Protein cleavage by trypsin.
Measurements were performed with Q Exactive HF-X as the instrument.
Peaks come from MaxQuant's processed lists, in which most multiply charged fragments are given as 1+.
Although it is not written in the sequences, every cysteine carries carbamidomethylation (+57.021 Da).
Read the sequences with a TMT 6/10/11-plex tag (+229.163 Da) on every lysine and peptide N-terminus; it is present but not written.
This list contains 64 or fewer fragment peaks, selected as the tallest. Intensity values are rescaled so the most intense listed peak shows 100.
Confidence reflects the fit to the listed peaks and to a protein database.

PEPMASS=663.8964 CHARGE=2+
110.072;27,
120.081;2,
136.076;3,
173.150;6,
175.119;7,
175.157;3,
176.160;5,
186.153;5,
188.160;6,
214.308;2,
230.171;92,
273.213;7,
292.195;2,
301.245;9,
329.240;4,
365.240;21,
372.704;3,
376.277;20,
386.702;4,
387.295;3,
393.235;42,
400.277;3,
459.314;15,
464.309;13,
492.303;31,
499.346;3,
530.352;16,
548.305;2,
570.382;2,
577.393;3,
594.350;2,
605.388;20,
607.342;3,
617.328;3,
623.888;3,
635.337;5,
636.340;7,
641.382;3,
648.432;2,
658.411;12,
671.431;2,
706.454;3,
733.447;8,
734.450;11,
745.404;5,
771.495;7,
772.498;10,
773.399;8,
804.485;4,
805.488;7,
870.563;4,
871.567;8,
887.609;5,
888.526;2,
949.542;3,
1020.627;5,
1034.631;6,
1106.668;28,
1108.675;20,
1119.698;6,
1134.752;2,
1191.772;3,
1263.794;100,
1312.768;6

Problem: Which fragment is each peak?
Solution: 376.277 (y1); 594.350 (y3); 393.235 (b1); 492.303 (b2); 605.388 (b3); 733.447 (b4); 804.485 (b5); 459.314 (y2-64); 530.352 (y3-64); 658.411 (y4-64); 771.495 (y5-64); 870.563 (y6-64); 365.240 (a1); 464.309 (a2); 577.393 (a3); 136.076 (immonium Y); 230.171 (cleaved tag)

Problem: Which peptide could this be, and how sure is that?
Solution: YVLQAM(ox)K
Est. probability: 99%

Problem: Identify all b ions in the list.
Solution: b1, b2, b3, b4 and b5.

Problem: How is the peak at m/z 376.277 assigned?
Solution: Peak m/z 376.277 -> y1: the last residue (K), charge 1+.

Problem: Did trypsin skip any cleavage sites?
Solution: No missed sites.

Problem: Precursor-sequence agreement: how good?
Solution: Against the calculated m/z of 663.8964, the error is 0.0 ppm.